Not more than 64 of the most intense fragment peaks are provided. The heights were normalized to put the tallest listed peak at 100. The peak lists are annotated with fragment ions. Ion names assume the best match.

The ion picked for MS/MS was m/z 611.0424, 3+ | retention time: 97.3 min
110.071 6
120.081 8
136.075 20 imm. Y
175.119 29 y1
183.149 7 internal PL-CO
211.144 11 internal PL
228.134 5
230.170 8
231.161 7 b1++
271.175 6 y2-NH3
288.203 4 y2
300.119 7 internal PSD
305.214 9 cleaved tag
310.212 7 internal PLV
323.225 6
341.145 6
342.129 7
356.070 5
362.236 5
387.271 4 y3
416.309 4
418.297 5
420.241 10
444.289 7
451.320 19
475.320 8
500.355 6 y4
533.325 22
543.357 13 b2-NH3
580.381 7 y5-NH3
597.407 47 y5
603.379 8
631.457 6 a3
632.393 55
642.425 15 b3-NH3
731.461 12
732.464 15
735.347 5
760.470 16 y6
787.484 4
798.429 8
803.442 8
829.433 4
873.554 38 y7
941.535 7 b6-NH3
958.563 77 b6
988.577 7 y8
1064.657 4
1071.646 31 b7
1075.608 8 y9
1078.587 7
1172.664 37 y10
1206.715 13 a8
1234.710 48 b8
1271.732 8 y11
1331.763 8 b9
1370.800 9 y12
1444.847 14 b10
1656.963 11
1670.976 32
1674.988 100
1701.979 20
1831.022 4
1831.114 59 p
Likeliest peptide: (tmtpro)-RVVPSDLYPLVLR
Estimated confidence: 99%
Also possible: none found
Formula: C79[13C]7H144N20[15N]2O21
Error: +0.1 ppm
Explained intensity: 58%
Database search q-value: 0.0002
Protein match: Nucleolar and coiled-body phosphoprotein 1 (Nolc1, E9Q5C9)
Neutral mass: 1830.105 Da
Residues whose order the peaks leave open: none

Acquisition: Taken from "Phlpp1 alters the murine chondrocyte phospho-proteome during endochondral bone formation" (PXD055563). Taxon: Mus musculus. Conditions of this sample: material: chondrocytes; extract: total protein (unenriched); fraction: 03. Digestion enzyme: trypsin. These spectra were measured on Orbitrap Fusion Lumos.